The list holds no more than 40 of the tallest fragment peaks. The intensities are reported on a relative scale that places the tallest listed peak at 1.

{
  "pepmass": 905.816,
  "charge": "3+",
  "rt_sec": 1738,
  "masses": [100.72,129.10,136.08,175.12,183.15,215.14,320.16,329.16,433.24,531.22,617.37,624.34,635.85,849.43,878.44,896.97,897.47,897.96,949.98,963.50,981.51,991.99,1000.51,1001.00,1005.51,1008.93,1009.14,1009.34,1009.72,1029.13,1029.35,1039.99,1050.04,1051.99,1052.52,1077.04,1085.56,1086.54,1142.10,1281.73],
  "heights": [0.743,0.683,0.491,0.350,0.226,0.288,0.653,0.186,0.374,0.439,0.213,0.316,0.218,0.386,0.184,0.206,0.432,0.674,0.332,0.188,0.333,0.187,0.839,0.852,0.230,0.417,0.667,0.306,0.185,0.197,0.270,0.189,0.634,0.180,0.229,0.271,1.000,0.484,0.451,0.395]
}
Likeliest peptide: GVYLLAVTSNPGSADVERQELAGGRR (prob. 90%)
Modified residues: none; Chemical formula: C115H191N37O39; Bonds covered: 9 of 25; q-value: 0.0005; From protein: Orotidine-5'-phosphate decarboxylase (Amuc_1223, B2URG3); Order not fixed by the main ion series: G1-Y3, S9-N10, P11-D15, V16-R25
Annotation: 129.10 is a2; 136.08 is imm(Y); 175.12 is y1; 320.16 is b3; 433.24 is b4; 617.37 is b6; 635.85 is y11++; 849.43 is y16++; 897.96 is y17-NH3++; 949.98 is y18++; 991.99 is y19-NH3++; 1000.51 is y19++; 1050.04 is y20++; 1077.04 is y21-NH3++; 1085.56 is y21++; 1142.10 is y22++

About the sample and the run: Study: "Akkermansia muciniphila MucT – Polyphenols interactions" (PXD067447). The sample originates from Akkermansia muciniphila ATCC BAA-835. Recorded for this sample: strain: MucT (ATCC BAA-835); material: cells; medium: basal medium; treatment: vehicle control; time: 21 h. The enzyme used for digestion was trypsin. Fragmentation: HCD; instrument: Orbitrap Exploris 480.